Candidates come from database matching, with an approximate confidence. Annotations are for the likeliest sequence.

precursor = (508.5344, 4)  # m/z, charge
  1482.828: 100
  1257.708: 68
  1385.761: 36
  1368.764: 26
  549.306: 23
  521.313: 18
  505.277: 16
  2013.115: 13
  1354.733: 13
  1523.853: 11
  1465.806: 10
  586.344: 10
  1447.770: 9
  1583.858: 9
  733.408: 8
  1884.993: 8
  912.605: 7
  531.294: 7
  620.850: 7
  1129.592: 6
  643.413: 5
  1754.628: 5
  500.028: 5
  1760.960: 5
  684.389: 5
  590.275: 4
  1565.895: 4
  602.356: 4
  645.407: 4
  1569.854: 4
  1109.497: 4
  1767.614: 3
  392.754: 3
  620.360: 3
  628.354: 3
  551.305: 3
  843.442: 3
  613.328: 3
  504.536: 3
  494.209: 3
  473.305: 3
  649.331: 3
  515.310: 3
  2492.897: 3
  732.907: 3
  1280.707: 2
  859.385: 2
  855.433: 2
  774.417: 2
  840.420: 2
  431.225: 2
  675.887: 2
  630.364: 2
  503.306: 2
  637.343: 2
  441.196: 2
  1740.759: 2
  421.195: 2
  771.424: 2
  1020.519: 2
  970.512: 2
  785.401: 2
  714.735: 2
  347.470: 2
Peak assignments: 473.305 (y4), 643.413 (y6), 912.605 (y8), 521.313 (y9^2+), 1257.708 (y11), 1385.761 (y12), 1482.828 (y13), 1583.858 (y14), 549.306 (b5), 774.417 (b7), 431.225 (b8^2+), 1884.993 (b17), 620.360 (y11-18^2+), 620.850 (y11-17^2+), 1368.764 (y12-17), 684.389 (y12-18^2+), 1465.806 (y13-17), 732.907 (y13-18^2+), 733.408 (y13-17^2+), 1760.960 (y16-17), 531.294 (b5-18), 628.354 (b6-18), 843.442 (b8-18)
Sequences that fit:
1) RPPPTPQSEEIRAVGRLK - 99%
Elemental formula: C88H151N29O26
Monoisotopic mass: 2030.1385 Da
Matched intensity: 68%
Cleavages seen: 10 of 17
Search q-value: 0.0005
Observed mass: 2030.108 Da

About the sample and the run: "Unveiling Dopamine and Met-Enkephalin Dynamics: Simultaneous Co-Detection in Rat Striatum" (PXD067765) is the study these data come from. Biological source: Rattus norvegicus. Experimental condition: material: striatal slice releasate; extract: C18 microbead capture. The peptides were measured without protease digestion. Acquisition was done on timsTOF Pro 2.